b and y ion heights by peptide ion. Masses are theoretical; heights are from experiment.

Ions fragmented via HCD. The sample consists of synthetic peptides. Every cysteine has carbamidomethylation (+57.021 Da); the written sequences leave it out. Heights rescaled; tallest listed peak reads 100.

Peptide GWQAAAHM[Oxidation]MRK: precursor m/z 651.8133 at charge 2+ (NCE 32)
147.11 44 y1
244.11 100 b2
372.17 51 b3
443.20 15 b4
466.23 15 y8^2
530.26 50 y9^2
581.29 22 y4
718.35 50 y5
789.39 61 y6
860.42 65 y7
931.46 86 y8

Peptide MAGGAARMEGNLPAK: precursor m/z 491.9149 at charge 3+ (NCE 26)
147.11 3 y1
203.08 11 b2
218.15 1 y2
260.11 1 b3
315.20 12 y3
317.13 1 b4
388.16 1 b5
428.29 1 y4
508.27 1 y9^2
523.73 1 b11^2
543.79 2 y10^2
579.31 2 y11^2
599.35 1 y6
607.82 6 y12^2
636.33 100 y13^2
671.85 82 y14^2
728.39 1 y7
859.43 1 y8
1159.53 1 b12

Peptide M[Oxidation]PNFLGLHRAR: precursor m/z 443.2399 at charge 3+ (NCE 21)
175.12 2 y1
201.63 1 y3^2
245.10 10 b2
270.16 6 y4^2
326.70 3 y5^2
355.21 35 y6^2
359.14 3 b3
411.76 21 y7^2
485.29 31 y8^2
506.21 2 b4
542.31 70 y9^2
577.30 1 b10^2
590.84 100 y10^2

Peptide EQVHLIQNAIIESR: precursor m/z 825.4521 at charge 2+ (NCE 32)
175.12 19 y1
258.11 26 b2
262.15 15 y2
357.18 10 b3
391.19 11 y3
494.24 30 b4
504.28 14 y4
607.32 33 b5
617.36 8 y5
647.37 50 y11^2
688.40 12 y6
696.90 11 y12^2
720.40 12 b6
802.44 20 y7
930.50 61 y8
1043.58 100 y9
1156.67 69 y10
1293.73 39 y11

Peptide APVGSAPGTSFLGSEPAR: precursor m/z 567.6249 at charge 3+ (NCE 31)
169.10 6 b2
172.11 1 y3^2
175.12 6 y1
268.17 2 b3
325.19 1 b4
343.21 23 y3
365.20 2 y7^2
412.22 2 b5
438.73 1 y8^2
472.25 6 y4
483.26 5 b6
559.28 17 y5
561.28 1 y11^2
609.81 1 y12^2
616.30 100 y6
637.33 1 b8
729.39 24 y7
825.41 4 b10
876.46 5 y8
963.49 1 y9
972.48 4 b11